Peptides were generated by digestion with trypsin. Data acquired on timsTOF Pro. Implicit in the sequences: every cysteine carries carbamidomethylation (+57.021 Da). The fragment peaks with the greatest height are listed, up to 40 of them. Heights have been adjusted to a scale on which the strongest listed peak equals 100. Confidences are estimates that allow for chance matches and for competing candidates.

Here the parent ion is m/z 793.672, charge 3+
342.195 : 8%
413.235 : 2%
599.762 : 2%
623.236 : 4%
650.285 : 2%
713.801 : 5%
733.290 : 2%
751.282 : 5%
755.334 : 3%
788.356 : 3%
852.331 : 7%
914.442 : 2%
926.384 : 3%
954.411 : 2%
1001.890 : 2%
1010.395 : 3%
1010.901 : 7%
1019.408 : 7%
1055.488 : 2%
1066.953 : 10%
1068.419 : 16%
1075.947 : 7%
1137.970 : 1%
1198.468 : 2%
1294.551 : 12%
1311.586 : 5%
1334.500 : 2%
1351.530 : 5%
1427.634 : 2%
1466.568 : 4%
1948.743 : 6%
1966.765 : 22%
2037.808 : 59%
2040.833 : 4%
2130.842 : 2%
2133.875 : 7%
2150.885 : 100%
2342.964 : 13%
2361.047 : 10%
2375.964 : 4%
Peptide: DILADEKENGPEDTTQDDDMK
Confidence: 99%
Molecular formula: C95H151N25O44S | Calculated mass: 2378.0067 Da | Share of listed intensity explained: 83% | Backbone bonds with an ion: 10 of 20 | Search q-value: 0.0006 | Specificity: one end was not made by the enzyme | Order taken from the database: D1-I2, E6-E8, G10-E12, D13-T14, D17-K21
Annotation: 342.20 (b3); 413.24 (b4); 623.24 (y5); 733.29 (y13^2); 751.28 (y6); 755.33 (b14-18^2); 852.33 (y7); 914.44 (b8); 926.38 (y16^2); 1010.40 (y18-18^2); 1010.90 (y18-17^2); 1019.41 (y18^2); 1066.95 (y19-18^2); 1068.42 (y9); 1075.95 (y19^2); 1294.55 (b12-17); 1311.59 (b12); 1334.50 (y12-17); 1351.53 (y12); 1948.74 (y17-18); 1966.77 (y17); 2037.81 (y18); 2133.88 (y19-17); 2150.89 (y19)